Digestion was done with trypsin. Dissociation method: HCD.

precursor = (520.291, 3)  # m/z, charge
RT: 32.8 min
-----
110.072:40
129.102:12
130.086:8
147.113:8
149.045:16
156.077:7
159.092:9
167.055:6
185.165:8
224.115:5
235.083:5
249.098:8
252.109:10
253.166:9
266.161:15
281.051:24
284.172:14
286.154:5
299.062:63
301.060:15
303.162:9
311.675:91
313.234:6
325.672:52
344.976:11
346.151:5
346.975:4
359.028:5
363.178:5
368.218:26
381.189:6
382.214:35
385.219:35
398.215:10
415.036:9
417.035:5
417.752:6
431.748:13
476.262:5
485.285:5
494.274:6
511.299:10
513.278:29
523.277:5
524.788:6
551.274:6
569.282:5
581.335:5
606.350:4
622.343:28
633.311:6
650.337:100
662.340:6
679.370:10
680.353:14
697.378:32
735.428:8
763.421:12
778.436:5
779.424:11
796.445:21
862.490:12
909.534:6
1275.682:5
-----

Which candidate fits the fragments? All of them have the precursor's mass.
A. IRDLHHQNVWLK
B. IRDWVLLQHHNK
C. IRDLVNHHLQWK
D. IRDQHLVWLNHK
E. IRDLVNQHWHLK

Answer: D (IRDQHLVWLNHK).

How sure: 99%
Peak labels:
110.072  imm H
129.102  y1-18
130.086  y1-17
147.113  y1
159.092  imm W
224.115  internal NH-28
252.109  internal NH
253.166  b2-17
266.161  y2-18
284.172  y2
286.154  internal VW
325.672  b5^2
381.189  y3-17
382.214  b6^2
385.219  b3
398.215  y3
431.748  b7^2
485.285  a4
494.274  y4-17
511.299  y4
513.278  b4
524.788  b8^2
551.274  internal WLNH
581.335  b9^2
622.343  a5
633.311  b5-17
650.337  b5
680.353  y5-17
697.378  y5
735.428  a6
763.421  b6
779.424  y6-17
796.445  y6
862.490  b7
909.534  y7